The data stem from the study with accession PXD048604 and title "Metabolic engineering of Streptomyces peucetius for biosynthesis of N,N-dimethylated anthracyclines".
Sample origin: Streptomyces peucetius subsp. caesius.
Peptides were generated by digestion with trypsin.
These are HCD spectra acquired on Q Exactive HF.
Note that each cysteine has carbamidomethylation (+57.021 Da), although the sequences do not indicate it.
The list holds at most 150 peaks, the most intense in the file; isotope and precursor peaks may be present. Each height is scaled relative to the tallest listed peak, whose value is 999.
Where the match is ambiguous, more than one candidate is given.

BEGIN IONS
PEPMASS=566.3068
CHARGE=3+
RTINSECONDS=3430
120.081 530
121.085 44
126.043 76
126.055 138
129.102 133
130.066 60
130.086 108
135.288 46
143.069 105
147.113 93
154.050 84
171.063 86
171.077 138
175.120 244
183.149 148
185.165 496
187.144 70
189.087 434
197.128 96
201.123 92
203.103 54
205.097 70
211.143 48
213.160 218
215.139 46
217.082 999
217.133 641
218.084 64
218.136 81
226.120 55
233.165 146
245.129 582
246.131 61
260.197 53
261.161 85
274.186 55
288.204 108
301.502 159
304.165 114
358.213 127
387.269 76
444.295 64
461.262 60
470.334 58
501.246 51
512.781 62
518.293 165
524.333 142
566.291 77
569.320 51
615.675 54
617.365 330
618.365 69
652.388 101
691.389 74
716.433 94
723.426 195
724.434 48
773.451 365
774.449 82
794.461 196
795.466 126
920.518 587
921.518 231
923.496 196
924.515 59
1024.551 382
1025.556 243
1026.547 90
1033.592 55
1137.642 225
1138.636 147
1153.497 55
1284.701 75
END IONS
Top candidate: SEVPFITEAAQHLVR
Estimated confidence: 99%
Calculated monoisotopic mass: 1695.8944 Da
Intensity explained: 41%
Organism: Streptomyces peucetius
Residues the ladder does not order: S1-E2
Annotated peaks: 175.120 = y1, 274.186 = y2, 387.269 = y3, 524.333 = y4, 652.388 = y5, 723.426 = y6, 794.461 = y7, 923.496 = y8, 1024.551 = y9, 512.781 = y9^2, 1137.642 = y10, 569.320 = y10^2, 1284.701 = y11, 691.389 = y12^2, 217.082 = b2, 189.087 = a2, 358.213 = internal-PFI, 120.081 = Imm-F, 121.085 = Imm-F+i, 218.084 = b2+i, 724.434 = y6+i, 795.466 = y7+i, 1025.556 = y9+i, 1138.636 = y10+i
Likely interfering peptide: VLFGVVTELR/2 at m/z 566.84, with 213.160 = b2, 288.204 = y2, 518.293 = y4, 617.365 = y5, 716.433 = b7, 773.451 = y7, 920.518 = y8